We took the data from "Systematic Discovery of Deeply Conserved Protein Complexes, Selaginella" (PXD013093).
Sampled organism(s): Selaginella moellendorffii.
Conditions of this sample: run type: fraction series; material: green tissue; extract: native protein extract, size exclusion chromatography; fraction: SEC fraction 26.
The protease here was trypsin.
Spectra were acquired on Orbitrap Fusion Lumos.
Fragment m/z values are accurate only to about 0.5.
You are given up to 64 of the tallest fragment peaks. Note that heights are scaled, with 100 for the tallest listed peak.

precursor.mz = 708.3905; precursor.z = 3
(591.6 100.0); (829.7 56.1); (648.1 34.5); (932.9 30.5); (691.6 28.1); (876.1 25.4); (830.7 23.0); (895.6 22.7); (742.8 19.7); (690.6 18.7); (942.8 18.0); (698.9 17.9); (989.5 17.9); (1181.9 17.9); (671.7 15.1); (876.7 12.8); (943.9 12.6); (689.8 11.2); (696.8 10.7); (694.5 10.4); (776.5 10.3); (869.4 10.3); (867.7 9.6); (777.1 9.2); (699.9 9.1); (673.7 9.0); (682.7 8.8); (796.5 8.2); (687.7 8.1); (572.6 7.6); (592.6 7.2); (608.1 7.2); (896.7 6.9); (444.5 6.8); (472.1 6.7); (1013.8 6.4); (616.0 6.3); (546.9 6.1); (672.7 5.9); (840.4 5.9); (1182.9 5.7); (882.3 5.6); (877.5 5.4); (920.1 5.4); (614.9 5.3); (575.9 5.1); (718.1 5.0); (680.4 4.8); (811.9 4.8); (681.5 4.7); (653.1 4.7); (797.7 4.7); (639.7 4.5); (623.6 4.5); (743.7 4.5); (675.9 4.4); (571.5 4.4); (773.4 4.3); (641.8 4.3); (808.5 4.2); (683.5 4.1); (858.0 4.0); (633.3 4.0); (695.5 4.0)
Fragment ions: y4+ 444.5, y5+ 572.6, y6+ 671.7, y7+ 742.8, y8+ 829.7, y9+ 942.8, y10+ 1013.8, b7+ 796.5, b8+ 895.6, b11+ 1181.9, b11++ 591.6, b12++ 648.1, b13++ 691.6, b15++ 776.5, b17++ 876.1, b18++ 932.9, b19++ 989.5, b13-H2O++ 682.7, y6+ iso1 672.7, y7+ iso1 743.7, b7+ iso1 797.7, y8+ iso1 830.7, b8+ iso1 896.7, y9+ iso1 943.9, b11+ iso1 1182.9
Candidates: {"[Acetyl]-M[Oxidation]DAHLGLVTNAISAVQAILK": 0.99}
Calculated monoisotopic mass: 2122.1456 Da; Intensity explained: 64%; Backbone bonds with an ion: 12 of 19